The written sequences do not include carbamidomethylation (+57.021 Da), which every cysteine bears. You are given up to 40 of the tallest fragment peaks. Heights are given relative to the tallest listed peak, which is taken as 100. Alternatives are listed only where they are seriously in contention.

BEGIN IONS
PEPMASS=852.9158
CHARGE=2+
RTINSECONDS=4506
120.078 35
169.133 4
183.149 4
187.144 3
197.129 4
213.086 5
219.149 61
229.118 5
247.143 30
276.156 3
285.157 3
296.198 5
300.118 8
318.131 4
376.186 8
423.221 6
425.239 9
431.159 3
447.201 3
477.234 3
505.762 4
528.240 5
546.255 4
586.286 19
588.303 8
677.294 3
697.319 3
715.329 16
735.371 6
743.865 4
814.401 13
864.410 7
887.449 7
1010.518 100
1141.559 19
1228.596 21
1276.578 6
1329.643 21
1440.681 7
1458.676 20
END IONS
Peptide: FVETSMPVVEYFEK [99%]
Molecular formula: C80H117N15O24S | Calculated mass: 1703.8117 Da | Error: +3.2 ppm | Observed mass: 1703.817 Da | Peptide ends: one end was not made by the enzyme | Order not fixed by the main ion series: F1-V2, P7-V8, E13-K14
Fragment ions: 169.133 (int(PV-CO)), 197.129 (int(PV)), 219.149 (a2), 229.118 (int(VE)), 247.143 (b2), 276.156 (y2), 296.198 (int(PVV)), 300.118 (int(ETS-H2O)), 318.131 (int(ETS)), 376.186 (b3), 423.221 (y3), 425.239 (int(PVVE)), 477.234 (b4), 505.762 (y8 2+), 546.255 (b5-H2O), 586.286 (y4), 588.303 (int(PVVEY)), 677.294 (b6-H2O), 697.319 (y5-H2O), 715.329 (y5), 735.371 (int(PVVEYF)), 814.401 (y6), 1010.518 (y8), 1141.559 (y9), 1228.596 (y10), 1329.643 (y11), 1440.681 (y12-H2O), 1458.676 (y12)

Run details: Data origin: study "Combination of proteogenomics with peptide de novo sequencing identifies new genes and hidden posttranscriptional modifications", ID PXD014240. Source species: Sordaria macrospora. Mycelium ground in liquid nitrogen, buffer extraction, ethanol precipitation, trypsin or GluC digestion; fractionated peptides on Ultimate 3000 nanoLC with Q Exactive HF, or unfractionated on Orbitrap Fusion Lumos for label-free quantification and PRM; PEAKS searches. Conditions of this sample: strain: R19027 (wild type); genotype: wild type; genome: PRJNA391581; material: mycelium; time: 7 days; medium: BMM liquid medium; method: trypsin digestion, pH 8. Digested with trypsin.